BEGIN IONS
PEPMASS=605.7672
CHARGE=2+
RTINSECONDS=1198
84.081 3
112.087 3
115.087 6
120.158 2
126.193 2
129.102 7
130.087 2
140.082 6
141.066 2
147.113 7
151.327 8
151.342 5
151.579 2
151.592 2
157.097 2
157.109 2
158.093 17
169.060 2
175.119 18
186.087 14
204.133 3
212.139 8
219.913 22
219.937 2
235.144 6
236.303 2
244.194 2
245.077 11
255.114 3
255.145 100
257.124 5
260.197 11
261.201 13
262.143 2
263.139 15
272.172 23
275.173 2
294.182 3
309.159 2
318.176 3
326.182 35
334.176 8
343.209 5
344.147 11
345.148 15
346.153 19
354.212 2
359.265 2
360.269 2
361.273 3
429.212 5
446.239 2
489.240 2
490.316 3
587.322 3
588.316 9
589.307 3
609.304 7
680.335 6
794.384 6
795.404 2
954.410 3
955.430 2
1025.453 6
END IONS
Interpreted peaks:
- 84.081: imm. K-NH3
- 129.102: y1-H2O
- 130.087: y1-NH3
- 147.113: y1
- 158.093: a2
- 169.060: b2-NH3
- 186.087: b2
- 204.133: y2
- 257.124: b3
- 318.176: y3
- 429.212: y4-NH3
- 446.239: y4
- 609.304: y5
- 680.335: y6
- 794.384: y7
- 954.410: y8
- 1025.453: y9
Call: NAAC[Carbamidomethyl]NAYQNGK
How sure: 99%
Modifications: carbamidomethylation on C4
Molecular formula: C48H75N17O18S
Calculated monoisotopic mass: 1209.5197 Da
Mass error: +0.1 ppm
Intensity explained: 19%
Backbone bonds with an ion: 9 of 10
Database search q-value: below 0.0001
From protein: AT01533p (Tmem214, Q9VKM7)
Residues: 577-587
Taxon: Drosophila melanogaster
Measured neutral mass: 1209.520 Da
Stretches of unproven order: N1-A2

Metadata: Sample: Drosophila melanogaster. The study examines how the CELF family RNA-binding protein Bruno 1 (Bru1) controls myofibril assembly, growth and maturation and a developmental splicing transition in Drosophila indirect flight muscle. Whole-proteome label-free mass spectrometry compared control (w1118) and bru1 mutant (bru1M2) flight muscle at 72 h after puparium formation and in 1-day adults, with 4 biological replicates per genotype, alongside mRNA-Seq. Sample details: material: flight muscle. The protein sample was treated with trypsin for digestion. Note that the data were acquired on Q Exactive HF with HCD fragmentation.